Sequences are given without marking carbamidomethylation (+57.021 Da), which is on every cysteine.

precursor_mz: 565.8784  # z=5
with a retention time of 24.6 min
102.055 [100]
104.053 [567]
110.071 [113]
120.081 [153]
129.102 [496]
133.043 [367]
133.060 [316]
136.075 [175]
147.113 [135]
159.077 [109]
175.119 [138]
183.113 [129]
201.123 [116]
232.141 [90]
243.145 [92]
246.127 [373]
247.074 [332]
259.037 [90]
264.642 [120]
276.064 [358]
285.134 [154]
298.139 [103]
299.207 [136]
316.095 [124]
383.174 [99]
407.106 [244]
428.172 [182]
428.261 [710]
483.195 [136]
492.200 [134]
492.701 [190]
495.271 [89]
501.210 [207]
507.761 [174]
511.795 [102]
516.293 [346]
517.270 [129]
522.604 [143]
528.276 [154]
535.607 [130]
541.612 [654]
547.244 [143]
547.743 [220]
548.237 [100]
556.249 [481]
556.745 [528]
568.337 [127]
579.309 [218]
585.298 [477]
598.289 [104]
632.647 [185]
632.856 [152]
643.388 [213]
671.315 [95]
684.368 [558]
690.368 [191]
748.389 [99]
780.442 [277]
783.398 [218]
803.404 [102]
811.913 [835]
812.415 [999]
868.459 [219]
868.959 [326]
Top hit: KAVNDGVMDCLGGEDEINKHSKPVGR
Assignment confidence: 0.99
Calculated monoisotopic mass: 2824.3596 Da | Matched intensity: 62% | Bonds covered: 17 of 25 | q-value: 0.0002 | Species: Salmo salar | Observed mass: 2824.356 Da | Order taken from the database: K1-V3, N4-D5, M8-D9, G13-E14, N18-K19, S21-K22, P23-V24
Peak labels:
102.055 imm(E)
104.053 imm(M)
110.071 imm(H)
133.043 imm(C(cam))
175.119 y1+
183.113 b2-NH3+
232.141 y2+
243.145 internal-NK
247.074 internal-MD
264.642 b5++
276.064 internal-DC
299.207 b3+
407.106 internal-MDC
428.261 y4+
511.795 y9++
522.604 y14+++
528.276 b5+
541.612 y15+++
568.337 y10++
579.309 y16+++
585.298 b6+
632.647 y17+++
632.856 y11++
643.388 y6+
684.368 b7+
690.368 y12++
780.442 y7+
783.398 y14++
803.404 y15-NH3++
811.913 y15++
812.415 y15++ isotope
868.459 y16++
868.959 y16++ isotope

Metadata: Species: Salmo salar. Proteins were subjected to digestion with trypsin. Setup: Q Exactive, HCD.